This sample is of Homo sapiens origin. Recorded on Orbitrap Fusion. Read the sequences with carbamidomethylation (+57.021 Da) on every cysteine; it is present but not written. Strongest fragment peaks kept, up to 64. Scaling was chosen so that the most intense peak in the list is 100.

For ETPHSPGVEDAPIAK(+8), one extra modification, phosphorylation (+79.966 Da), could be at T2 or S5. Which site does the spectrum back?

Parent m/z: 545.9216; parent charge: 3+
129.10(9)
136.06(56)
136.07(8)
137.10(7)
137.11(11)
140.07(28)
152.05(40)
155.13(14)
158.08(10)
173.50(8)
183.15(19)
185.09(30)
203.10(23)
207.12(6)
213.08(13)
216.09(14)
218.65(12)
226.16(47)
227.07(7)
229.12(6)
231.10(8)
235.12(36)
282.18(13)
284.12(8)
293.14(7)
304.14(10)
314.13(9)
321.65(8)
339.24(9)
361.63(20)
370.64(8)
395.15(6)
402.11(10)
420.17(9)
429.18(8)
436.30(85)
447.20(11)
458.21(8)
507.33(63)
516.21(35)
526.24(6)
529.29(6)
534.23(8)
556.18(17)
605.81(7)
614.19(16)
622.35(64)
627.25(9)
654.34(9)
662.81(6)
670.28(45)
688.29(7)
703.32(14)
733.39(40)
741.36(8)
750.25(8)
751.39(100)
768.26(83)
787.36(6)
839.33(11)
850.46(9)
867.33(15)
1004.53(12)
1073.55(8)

S5 fits b2 at 231.10 and y13^2 at 703.32; the alternative, T2, fails to. The site is S5, that is, ETPHS(ph)PGVEDAPIAK(+8).

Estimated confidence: firm, 98%
Peak identities: 137.11 is y1-18; 155.13 is y1; 203.10 is a2; 207.12 is internal-PH-28; 213.08 is b2-18; 218.65 is y4^2; 226.16 is y2; 229.12 is internal-VE; 231.10 is b2; 235.12 is internal-PH; 282.18 is internal-API; 284.12 is internal-DAP; 339.24 is y3; 402.11 is internal-PHS(ph); 436.30 is y4; 447.20 is b4-18; 507.33 is y5; 534.23 is b5-98; 556.18 is internal-PHS(ph)PG; 605.81 is y12-98^2; 614.19 is b5-18; 622.35 is y6; 654.34 is y13-98^2; 688.29 is b7-98; 703.32 is y13^2; 733.39 is y7-18; 751.39 is y7; 768.26 is b7-18; 787.36 is b8-98; 850.46 is y8; 867.33 is b8-18; 1004.53 is y10; 1073.55 is y11-98